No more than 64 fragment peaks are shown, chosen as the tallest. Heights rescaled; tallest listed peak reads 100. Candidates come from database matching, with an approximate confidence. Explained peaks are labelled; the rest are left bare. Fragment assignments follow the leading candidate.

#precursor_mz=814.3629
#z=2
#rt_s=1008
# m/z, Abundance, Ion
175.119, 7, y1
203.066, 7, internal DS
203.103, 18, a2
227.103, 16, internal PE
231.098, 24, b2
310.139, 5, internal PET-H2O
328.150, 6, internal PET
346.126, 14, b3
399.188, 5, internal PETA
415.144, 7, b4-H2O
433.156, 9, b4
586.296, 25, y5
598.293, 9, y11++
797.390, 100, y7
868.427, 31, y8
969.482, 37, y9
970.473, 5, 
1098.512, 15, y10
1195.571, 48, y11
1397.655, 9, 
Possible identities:
  TEDSPETAPNPQADR (secure, 99%)
Modifications: none
Calculated monoisotopic mass: 1626.7122 Da
Mass error: -0.6 ppm
Neutral mass: 1626.711 Da
Order not fixed by the main ion series: T1-E2, P9-N10, P11-D14

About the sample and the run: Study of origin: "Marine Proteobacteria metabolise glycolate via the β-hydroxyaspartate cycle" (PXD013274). The sample was taken from Paracoccus denitrificans PD1222. Recorded for this sample: strain: PD1222; material: cells; time: mid-exponential phase; extract: SDS lysate, tryptic peptides (SP3). The digesting enzyme was trypsin. What were the spectra measured on? Q Exactive.